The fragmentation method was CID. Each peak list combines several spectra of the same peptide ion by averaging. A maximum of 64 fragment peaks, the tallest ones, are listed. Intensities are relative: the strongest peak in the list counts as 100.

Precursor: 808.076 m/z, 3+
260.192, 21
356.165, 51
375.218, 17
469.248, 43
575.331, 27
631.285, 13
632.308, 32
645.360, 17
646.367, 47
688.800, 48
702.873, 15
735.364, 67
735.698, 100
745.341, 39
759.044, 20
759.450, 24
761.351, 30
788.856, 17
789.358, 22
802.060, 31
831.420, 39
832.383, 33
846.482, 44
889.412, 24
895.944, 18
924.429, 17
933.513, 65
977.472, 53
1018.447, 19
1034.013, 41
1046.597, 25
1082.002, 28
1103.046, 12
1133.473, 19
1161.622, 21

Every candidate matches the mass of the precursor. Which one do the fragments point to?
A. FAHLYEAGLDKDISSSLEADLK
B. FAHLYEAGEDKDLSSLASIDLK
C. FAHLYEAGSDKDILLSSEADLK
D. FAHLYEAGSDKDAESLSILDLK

B, that is, FAHLYEAGEDKDLSSLASIDLK. Compare the matched b and y ions: 14 for A, 29 for B, 14 for C and 13 for D.

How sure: almost certain
Fragment assignments: 260.19 = y2, 356.17 = b3, 375.22 = y3, 469.25 = b4, 575.33 = y5, 631.29 = b11^2, 632.31 = b5, 645.36 = y12^2, 646.37 = y6, 688.80 = b12^2, 702.87 = y13^2, 735.36 = y20^3, 735.70 = y20^3 M+1, 745.34 = b13^2, 759.04 = y21^3, 759.45 = y7, 761.35 = b6, 788.86 = b14^2, 789.36 = b14^2 M+1, 802.06 = precursor-H2O^3, 831.42 = y16^2, 832.38 = b7, 846.48 = y8, 889.41 = b8, 895.94 = y17^2, 924.43 = b17^2, 933.51 = y9, 977.47 = y18^2, 1018.45 = b9, 1034.01 = y19^2, 1046.60 = y10, 1082.00 = b20^2, 1133.47 = b10, 1161.62 = y11